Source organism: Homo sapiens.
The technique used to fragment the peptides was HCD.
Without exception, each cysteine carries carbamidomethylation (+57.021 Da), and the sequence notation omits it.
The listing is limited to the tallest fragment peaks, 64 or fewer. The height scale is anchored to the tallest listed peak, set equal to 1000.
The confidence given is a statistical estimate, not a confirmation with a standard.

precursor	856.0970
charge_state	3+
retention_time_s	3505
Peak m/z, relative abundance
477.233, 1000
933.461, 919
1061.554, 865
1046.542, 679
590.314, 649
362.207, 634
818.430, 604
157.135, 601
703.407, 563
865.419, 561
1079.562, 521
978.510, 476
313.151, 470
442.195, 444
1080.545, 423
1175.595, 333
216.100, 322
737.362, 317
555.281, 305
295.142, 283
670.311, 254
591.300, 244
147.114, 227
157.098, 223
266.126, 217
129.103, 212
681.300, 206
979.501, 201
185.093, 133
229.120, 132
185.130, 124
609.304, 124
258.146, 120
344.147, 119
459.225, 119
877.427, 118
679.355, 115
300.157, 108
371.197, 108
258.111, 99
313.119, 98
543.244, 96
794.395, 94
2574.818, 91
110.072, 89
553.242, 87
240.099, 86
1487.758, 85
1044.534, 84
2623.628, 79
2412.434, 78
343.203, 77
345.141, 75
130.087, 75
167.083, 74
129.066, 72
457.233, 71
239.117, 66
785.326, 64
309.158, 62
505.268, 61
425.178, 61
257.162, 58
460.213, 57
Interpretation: ALDATHQQLTPSQELDDLIDSQK - near certain
Chemical formula: C108H176N30O42
Calculated monoisotopic mass: 2565.2558 Da
Intensity explained: 88%
Taxon: Homo sapiens
Residues the ladder does not order: A1-L2, T5-H6, P11-Q13, S21-Q22
Assigned peaks: 110.072 immonium H; 129.103 y1-H2O; 130.087 y1-NH3; 147.114 y1; 157.098 internal PS-CO; 157.135 a2; 167.083 internal PS-H2O; 185.093 internal PS; 185.130 b2; 216.100 internal SQ; 229.120 internal LD; 239.117 y4²⁺; 240.099 internal QE-H2O; 257.162 y2-H2O; 258.111 internal QE; 258.146 y2-NH3; 266.126 internal HQ; 295.142 internal PSQ-H2O; 300.157 b3; 313.151 internal PSQ; 343.203 y6-H2O²⁺; 344.147 internal LDD; 345.141 internal SQE; 362.207 y3; 371.197 b4; 425.178 internal DATH; 442.195 internal PSQE; 457.233 internal LDDL; 459.225 y4-H2O; 460.213 y4-NH3; 477.233 y4; 555.281 internal PSQEL; 590.314 y5; 591.300 b6-H2O; 609.304 b6; 670.311 internal PSQELD; 703.407 y6; 737.362 b7; 818.430 y7; 865.419 b8; 933.461 y8; 978.510 b9; 979.501 y17²⁺; 1046.542 y9; 1061.554 b10-H2O; 1079.562 b10; 1175.595 y10